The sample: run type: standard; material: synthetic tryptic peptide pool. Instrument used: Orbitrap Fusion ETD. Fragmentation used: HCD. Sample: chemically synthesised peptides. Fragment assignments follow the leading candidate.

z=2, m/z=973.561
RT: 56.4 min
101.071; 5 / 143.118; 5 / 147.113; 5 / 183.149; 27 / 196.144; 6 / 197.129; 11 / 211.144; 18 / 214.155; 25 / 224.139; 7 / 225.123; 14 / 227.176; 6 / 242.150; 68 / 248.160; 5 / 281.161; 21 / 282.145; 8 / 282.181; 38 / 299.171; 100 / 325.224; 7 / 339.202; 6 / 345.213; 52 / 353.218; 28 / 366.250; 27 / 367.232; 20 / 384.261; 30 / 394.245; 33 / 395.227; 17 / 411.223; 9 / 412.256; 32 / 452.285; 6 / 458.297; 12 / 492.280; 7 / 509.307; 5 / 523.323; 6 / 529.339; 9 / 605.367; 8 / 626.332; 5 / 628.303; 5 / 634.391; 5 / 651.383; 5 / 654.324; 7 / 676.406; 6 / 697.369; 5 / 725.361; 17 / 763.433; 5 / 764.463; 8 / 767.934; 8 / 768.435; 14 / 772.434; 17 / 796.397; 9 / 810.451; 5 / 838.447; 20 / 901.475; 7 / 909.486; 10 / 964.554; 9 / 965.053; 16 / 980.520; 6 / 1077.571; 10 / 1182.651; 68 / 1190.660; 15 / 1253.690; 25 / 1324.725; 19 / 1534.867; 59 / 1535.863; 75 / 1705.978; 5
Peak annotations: 101.071 a1, 147.113 y1, 183.149 internal-LP-CO, 211.144 internal-LP, 214.155 a2, 224.139 b2-H2O, 225.123 b2-NH3, 242.150 b2, 248.160 y2, 281.161 b3-H2O, 282.145 b3-NH3, 282.181 internal-PLA, 299.171 b3, 345.213 y3, 353.218 internal-PLAA, 384.261 a4, 394.245 b4-H2O, 395.227 b4-NH3, 411.223 internal-PLAE, 412.256 b4, 458.297 y4, 492.280 b5-NH3, 509.307 b5, 529.339 y5, 605.367 b6-NH3, 654.324 internal-PLAEGW, 676.406 b7-NH3, 764.463 b8, 767.934 y15^2, 768.435 y15^2 M+1, 772.434 y7, 901.475 y8, 964.554 precursor-H2O^2, 965.053 precursor-NH3^2, 1182.651 y11, 1253.690 y12, 1324.725 y13, 1534.867 y15, 1535.863 y15 M+1
Call: QLGLPLAAPLAEGWALPTK
Est. probability: 0.99
Alternative assignments: none
Modifications: none | Monoisotopic mass: 1945.1037 Da | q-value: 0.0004 | Precursor neutral mass: 1945.107 Da